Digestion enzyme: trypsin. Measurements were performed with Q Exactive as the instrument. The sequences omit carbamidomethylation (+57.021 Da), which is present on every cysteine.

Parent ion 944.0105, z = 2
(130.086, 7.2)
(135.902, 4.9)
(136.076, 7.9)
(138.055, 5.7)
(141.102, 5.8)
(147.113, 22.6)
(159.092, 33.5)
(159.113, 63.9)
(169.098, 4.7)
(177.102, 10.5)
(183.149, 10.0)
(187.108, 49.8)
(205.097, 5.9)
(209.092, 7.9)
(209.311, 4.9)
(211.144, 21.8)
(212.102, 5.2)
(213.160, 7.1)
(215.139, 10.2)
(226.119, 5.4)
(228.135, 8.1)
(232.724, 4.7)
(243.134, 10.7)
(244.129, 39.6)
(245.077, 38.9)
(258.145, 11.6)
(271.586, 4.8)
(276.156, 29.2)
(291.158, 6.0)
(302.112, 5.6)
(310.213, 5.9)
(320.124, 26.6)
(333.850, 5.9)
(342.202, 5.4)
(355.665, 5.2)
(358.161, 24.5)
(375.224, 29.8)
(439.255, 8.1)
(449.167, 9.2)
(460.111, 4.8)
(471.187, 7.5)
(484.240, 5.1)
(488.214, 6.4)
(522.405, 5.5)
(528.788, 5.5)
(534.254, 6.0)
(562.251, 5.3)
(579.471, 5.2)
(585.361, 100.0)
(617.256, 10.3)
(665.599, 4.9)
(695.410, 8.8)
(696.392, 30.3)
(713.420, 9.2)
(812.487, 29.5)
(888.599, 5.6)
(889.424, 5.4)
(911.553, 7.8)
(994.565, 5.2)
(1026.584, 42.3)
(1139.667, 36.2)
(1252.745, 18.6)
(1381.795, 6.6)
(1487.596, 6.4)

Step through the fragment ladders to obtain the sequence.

Since the precursor at m/z 944.0105 has charge 2+, its neutral mass is 1886.006 Da.

y ions read from the C-terminal end; the starting point is water plus a proton (19.018):
y1 147.113: +128.095 = K
y2 276.156: +129.043 = E
y3 375.224: +99.068 = V
y5 585.361: +210.137 = possibly L/I + P
y6 713.420: +128.059 = Q
y7 812.487: +99.067 = V
y8 911.553: +99.066 = V
y9 1026.584: +115.031 = D
y10 1139.667: +113.083 = L/I
y11 1252.745: +113.078 = L/I
y12 1381.795: +129.050 = E
What remains between the final y ion and the whole peptide (MH+)? 505.22 = a gap, not read here

Reading from the N-terminal end, the b series starts at a proton (1.007):
b2 187.108: +186.101 = possibly S + V
b3 244.129: +57.021 = G

Between the cleavages of b 244.129 and y 1381.795, by the precursor mass: 262.10 = possibly D + F, or M + M

Result: [186.101 Da]G[262.10 Da]ELLDVVQ[210.137 Da]VEK, incomplete where a mass is shown. L stands for leucine or isoleucine, which have the same mass.

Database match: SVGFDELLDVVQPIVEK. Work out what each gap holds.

The gap of 186.101 is SV, calculated 186.100.
The gap of 262.10 is FD, calculated 262.095.
The gap of 210.137 is PI, calculated 210.137.
The whole peptide comes to 1886.004 Da, against 1886.006 measured.

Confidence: 99%
Assignments:
- 130.086: y1-NH3
- 147.113: y1
- 159.113: a2
- 169.098: b2-H2O
- 177.102: internal GF-CO
- 183.149: internal PI-CO
- 187.108: b2
- 205.097: internal GF
- 211.144: internal PI
- 213.160: internal IV
- 215.139: internal EL-CO
- 226.119: b3-H2O
- 228.135: internal VQ
- 243.134: internal EL
- 244.129: b3
- 245.077: internal DE
- 258.145: y2-H2O
- 276.156: y2
- 310.213: internal PIV
- 320.124: internal GFD
- 342.202: internal LLD
- 358.161: internal DEL
- 375.224: y3
- 439.255: internal PIVE
- 449.167: internal GFDE
- 488.214: b5-H2O
- 585.361: y5
- 617.256: b6-H2O
- 695.410: y6-H2O
- 696.392: y6-NH3
- 713.420: y6
- 812.487: y7
- 911.553: y8
- 1026.584: y9
- 1139.667: y10
- 1252.745: y11
- 1381.795: y12